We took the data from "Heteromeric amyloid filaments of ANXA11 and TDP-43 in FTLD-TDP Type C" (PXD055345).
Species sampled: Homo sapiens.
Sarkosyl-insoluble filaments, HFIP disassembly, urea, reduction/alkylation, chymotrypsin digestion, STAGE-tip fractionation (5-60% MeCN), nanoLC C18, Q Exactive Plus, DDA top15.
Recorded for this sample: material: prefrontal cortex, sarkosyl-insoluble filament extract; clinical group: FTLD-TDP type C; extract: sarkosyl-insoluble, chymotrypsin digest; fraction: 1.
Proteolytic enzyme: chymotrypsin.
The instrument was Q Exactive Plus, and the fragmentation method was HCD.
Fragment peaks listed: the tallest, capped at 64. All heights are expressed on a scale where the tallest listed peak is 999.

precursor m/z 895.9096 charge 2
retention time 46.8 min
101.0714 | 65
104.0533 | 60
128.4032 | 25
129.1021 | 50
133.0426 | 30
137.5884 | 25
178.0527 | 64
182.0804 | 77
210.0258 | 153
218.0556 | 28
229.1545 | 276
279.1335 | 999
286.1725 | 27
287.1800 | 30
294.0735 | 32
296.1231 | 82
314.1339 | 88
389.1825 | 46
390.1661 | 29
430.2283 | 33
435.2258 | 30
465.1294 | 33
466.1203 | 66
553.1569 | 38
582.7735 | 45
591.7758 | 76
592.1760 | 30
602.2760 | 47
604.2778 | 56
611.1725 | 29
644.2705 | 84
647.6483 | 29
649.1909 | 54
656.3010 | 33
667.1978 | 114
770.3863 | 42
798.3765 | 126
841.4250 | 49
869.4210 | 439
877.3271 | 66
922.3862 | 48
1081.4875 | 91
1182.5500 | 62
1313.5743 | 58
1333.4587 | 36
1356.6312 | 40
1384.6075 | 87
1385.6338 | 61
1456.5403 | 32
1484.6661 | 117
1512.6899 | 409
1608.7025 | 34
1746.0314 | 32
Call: RGNQEAAAAPDTMAQPY
ID confidence: confident, 99%
Elemental formula: C74H115N23O27S
Calculated monoisotopic mass: 1789.8053 Da
Precursor mass error: -0.4 ppm
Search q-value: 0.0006
Measured neutral mass: 1789.805 Da
Fragment matches: y1+ (182.0804), y2+ (279.1335), y8+ (922.3862), b6+ (656.3010), b8+ (798.3765), b9+ (869.4210), b11+ (1081.4875), b12+ (1182.5500), b12++ (591.7758), b13+ (1313.5743), b14+ (1384.6075), b15+ (1512.6899), y3-NH3+ (390.1661), b12-H2O++ (582.7735), a8+ (770.3863), a9+ (841.4250), internal-PDT-H2O (296.1231), internal-PDT (314.1339), internal-PDTMAQ (644.2705), immonium Q (101.0714), immonium M (104.0533)